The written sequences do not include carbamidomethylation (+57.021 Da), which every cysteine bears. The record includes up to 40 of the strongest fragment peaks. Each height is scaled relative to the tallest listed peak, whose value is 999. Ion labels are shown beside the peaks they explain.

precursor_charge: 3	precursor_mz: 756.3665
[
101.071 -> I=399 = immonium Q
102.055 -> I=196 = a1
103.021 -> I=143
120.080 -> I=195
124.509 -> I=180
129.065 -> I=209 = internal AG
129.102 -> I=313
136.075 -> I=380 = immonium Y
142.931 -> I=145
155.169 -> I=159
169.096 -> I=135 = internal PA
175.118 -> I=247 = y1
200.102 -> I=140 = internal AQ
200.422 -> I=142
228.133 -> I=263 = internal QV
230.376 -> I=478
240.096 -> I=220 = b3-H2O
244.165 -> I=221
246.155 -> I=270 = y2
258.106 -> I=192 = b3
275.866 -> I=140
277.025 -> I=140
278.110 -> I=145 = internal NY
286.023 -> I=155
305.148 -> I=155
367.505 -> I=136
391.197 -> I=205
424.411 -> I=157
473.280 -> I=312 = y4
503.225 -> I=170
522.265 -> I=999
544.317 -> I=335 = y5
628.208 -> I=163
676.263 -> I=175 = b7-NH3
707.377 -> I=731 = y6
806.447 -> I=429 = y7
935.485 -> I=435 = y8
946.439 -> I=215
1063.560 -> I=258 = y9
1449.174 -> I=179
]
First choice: EAGGNYTPALTEQEVYAQVAR
ID confidence: 90%
Modified residues: none
Monoisotopic mass: 2266.0866 Da
Mass error: -3.9 ppm
Backbone bonds with an ion: 9 of 20
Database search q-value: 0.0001
Protein match: Paired amphipathic helix protein Sin3a (SIN3A, Q96ST3)
Residues: 344-364
Measured neutral mass: 2266.078 Da
Stretches of unproven order: E1-G3, G4-E12, Q18-V19

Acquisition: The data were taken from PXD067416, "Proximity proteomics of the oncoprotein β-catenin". Origin (species): Homo sapiens. Sample details: strain: HEK293T; material: cells, streptavidin pull-down of biotinylated proteins; treatment: biotin; dose: 500 µM biotin; time: 0.5 h biotin labelling; medium: DMEM with 10% fetal bovine serum. Protease used: trypsin. MS instrument: LTQ Orbitrap Velos | fragmentation: HCD.